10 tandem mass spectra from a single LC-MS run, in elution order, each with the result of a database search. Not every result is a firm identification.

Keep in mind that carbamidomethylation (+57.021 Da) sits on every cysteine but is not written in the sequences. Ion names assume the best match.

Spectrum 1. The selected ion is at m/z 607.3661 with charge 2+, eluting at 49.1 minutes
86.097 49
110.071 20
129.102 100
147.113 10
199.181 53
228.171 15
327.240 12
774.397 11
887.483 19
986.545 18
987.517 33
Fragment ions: 147.113 = y1+ +K; 986.545 = y9+; 228.171 = b2+ +KV; 129.102 = y1-H2O+; 86.097 = immonium L/I
Peptide: KVGELLAERAK
Chance of being right: 60%
Other candidates: -

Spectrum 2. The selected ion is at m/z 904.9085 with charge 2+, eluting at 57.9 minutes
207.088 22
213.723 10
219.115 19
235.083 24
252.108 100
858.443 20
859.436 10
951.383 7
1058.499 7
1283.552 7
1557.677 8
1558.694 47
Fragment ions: 858.443 = y7+; 1058.499 = y9+ +AE; 1557.677 = y14+; 252.108 = b2+ +HN; 951.383 = b9+; 235.083 = b2-NH3+
Peptide: HNPETGDAEPLADWEK
Chance of being right: 60%
Other candidates: -

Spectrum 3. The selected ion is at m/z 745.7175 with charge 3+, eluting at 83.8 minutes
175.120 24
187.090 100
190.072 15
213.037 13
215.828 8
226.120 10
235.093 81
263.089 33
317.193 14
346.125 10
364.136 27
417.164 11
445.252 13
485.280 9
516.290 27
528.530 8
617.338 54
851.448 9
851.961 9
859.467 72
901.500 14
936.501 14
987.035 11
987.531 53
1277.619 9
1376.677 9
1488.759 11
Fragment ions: 175.120 = y1+ +R; 317.193 = y3+ +AA; 445.252 = y4+ +Q; 516.290 = y5+ +A; 617.338 = y6+ +T; 859.467 = y8+ +LE; 851.448 = y16++; 936.501 = y18++ +AV; 987.035 = y19++ +T; 263.089 = b2+ +MM; 364.136 = b3+ +T; 1277.619 = b12+; 1376.677 = b13+ +V; 346.125 = b3-H2O+; 417.164 = b4-H2O+; 235.093 = a2+; 226.120 = int. PQ
Peptide: MMTAVGRPQFSAVLETAQAAR
Chance of being right: 99%
Other candidates: -
Molecular formula: C95H159N29O29S2 | Order taken from the database: A4-V5, G6-A12, L14-E15

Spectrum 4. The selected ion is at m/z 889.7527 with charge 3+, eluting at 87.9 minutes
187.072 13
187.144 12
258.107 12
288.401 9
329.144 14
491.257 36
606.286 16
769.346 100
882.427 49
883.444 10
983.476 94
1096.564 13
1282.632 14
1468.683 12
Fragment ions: 491.257 = y4+; 606.286 = y5+ +D; 769.346 = y6+ +Y; 882.427 = y7+ +I; 983.476 = y8+ +T; 1096.564 = y9+ +L; 1282.632 = y11+ +GE; 1468.683 = y13+ +GE; 187.072 = int. EG; 258.107 = int. QE; 329.144 = int. AQE
Peptide: GAQEAAEGASVEVGEGELTIYDNTTR
Chance of being right: 90%
Other candidates: -
Molecular formula: C110H175N31O46 | Order taken from the database: G1-V13, G14-E15, G16-E17, N23-R26

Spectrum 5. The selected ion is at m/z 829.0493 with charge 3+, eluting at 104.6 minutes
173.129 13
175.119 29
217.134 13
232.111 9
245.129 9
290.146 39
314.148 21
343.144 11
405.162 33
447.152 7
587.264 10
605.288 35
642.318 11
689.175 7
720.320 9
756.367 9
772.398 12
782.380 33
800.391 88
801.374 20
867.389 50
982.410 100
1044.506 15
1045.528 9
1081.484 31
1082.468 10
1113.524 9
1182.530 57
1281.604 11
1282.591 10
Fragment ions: 175.119 = y1+ +R; 290.146 = y2+ +D; 605.288 = y5+ +SLD; 720.320 = y6+ +D; 867.389 = y7+ +F; 982.410 = y8+ +D; 1081.484 = y9+ +V; 1182.530 = y10+ +T; 1281.604 = y11+ +V; 642.318 = b5+; 800.391 = b7+ +GT; 1044.506 = b9+ +PF; 782.380 = b7-H2O+; 801.374 = b14-NH3++; 772.398 = a7+; 217.134 = int. PF-CO; 245.129 = int. PF; 405.162 = int. PFC
Peptide: RQDEIGTPFCVTVDFDSLDDR
Chance of being right: 99%
Other candidates: -
Molecular formula: C105H161N29O39S | Order taken from the database: R1-I5, G6-T7, P8-F9, S17-D19

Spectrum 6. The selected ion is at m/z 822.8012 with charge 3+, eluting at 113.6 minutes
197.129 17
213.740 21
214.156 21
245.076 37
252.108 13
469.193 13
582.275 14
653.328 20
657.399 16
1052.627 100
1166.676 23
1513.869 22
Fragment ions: 657.399 = y7+; 1052.627 = y11+; 1166.676 = y12+ +N; 1513.869 = y15+ +PLH; 469.193 = b4-NH3+; 582.275 = b5-NH3+; 214.156 = a2+; 245.076 = int. DE; 252.108 = int. HN
Peptide: QIDELAVLAPLHNPANLAGIVAAR
Chance of being right: 60%
Other candidates: -

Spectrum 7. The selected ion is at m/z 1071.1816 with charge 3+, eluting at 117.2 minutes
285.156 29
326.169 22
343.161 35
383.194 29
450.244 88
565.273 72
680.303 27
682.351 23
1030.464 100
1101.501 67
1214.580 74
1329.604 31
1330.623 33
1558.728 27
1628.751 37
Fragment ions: 450.244 = y4+; 565.273 = y5+ +D; 680.303 = y6+ +D; 1030.464 = y10+; 1101.501 = y11+ +A; 1214.580 = y12+ +L; 1329.604 = y13+ +D; 1628.751 = y16+ +ADL; 285.156 = b4+; 326.169 = int. PLD; 343.161 = int. DVQ
Peptide: AAAAEGPLDVQAQFDVADLDLAGGHVDDAFGR
Chance of being right: 90%
Other candidates: -
Molecular formula: C139H211N39O49 | Order taken from the database: E5-V16, A17-L19, G23-V26, A29-R32

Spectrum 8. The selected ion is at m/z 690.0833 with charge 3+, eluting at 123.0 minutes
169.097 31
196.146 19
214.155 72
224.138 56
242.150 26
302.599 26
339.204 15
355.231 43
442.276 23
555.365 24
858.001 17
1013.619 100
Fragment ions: 442.276 = y4+; 555.365 = y5+ +L; 1013.619 = y9+; 242.150 = b2+ +QL; 355.231 = b3+ +L; 224.138 = b2-H2O+; 214.155 = a2+; 169.097 = int. PA; 339.204 = int. PALG
Peptide: QLLPALGSFKPTFLLAVPR
Chance of being right: 90%
Other candidates: -
Molecular formula: C100H162N24O23 | Order taken from the database: Q1-L2, P4-K10, P11-L14, A16-R19

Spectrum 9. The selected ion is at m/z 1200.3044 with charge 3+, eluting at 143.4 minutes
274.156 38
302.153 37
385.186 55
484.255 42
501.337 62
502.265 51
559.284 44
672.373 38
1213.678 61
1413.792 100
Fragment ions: 501.337 = y5+; 1213.678 = y11+; 1413.792 = y13+ +TV; 502.265 = b5+; 484.255 = b5-H2O+; 559.284 = int. PGFTVG
Peptide: LSPGFTVGILMQEPELDETKTVLENIQDGIAIK
Chance of being right: 60%
Other candidates: -

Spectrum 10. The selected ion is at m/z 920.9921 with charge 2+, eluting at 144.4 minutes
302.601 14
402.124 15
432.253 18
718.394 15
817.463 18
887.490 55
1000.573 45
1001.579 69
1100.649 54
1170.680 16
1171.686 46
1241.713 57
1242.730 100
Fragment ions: 432.253 = y4+; 887.490 = y9+; 1000.573 = y10+ +L; 1170.680 = y12+ +AV; 1241.713 = y13+ +A; 402.124 = int. DGND
Peptide: VDGNDVAAVLAVLGDAVSR
Chance of being right: 90%
Other candidates: -
Molecular formula: C78H133N23O28 | Order taken from the database: V1-V6, A8-V9, A11-D15, A16-R19

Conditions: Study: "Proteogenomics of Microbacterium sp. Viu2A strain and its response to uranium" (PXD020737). organism=Microbacterium sp. The peptides come from proteins digested with trypsin. Measurements were performed with Q Exactive HF as the instrument.